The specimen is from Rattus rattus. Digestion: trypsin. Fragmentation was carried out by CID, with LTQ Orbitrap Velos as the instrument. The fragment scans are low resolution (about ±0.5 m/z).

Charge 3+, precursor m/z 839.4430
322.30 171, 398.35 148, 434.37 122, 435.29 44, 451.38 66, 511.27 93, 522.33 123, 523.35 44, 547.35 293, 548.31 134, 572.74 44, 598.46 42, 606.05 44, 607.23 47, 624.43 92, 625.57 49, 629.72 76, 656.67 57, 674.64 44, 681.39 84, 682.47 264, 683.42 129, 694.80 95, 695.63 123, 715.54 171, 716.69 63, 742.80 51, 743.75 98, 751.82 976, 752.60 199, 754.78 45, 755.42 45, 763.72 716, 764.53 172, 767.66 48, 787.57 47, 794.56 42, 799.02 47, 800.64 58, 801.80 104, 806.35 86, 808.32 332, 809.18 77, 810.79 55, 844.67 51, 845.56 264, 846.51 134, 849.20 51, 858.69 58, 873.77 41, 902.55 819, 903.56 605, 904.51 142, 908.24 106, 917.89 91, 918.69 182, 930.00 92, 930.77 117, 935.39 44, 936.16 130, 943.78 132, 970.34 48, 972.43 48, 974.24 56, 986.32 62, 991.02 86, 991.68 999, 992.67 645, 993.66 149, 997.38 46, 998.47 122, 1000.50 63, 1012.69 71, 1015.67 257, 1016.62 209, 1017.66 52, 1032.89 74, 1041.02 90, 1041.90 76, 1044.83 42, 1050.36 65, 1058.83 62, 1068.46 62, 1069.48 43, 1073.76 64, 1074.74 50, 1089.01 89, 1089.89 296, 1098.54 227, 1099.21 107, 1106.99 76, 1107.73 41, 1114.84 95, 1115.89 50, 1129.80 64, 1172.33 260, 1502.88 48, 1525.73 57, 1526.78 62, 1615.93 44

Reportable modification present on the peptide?
Yep: an iTRAQ 8-plex tag on the N-terminus and carbamidomethylation on C15.

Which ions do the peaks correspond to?
322.30	y2
434.37	b1
522.33	y4
523.35	y4 isotope
547.35	b2
548.31	b2 isotope
682.47	y5
683.42	y5 isotope
715.54	b4
716.69	b4 isotope
751.82	b11²⁺
763.72	y13²⁺
799.02	b12-H2O²⁺
800.64	a5
808.32	b12²⁺
902.55	y7
903.56	y7 isotope
991.68	b6
992.67	b6 isotope
1015.67	y8
1016.62	y8 isotope
1098.54	b17²⁺

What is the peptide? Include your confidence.
[iTRAQ8plex]-EIPALYPGDQLLGYC[Carbamidomethyl]SLFR
Reliability: secure, 99%

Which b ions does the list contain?
b1, b2, b4, b6, b11, b12 and b17.

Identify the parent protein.
von Willebrand factor A domain containing 5B2 (Vwa5b2, D4A7U5, Rattus norvegicus), residues 545 to 563.

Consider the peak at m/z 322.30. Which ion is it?
The ion y2 gives the peak at m/z 322.30; it corresponds to the last 2 residues (FR), charge 1+.

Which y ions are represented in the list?
y2, y4, y5, y7, y8 and y13.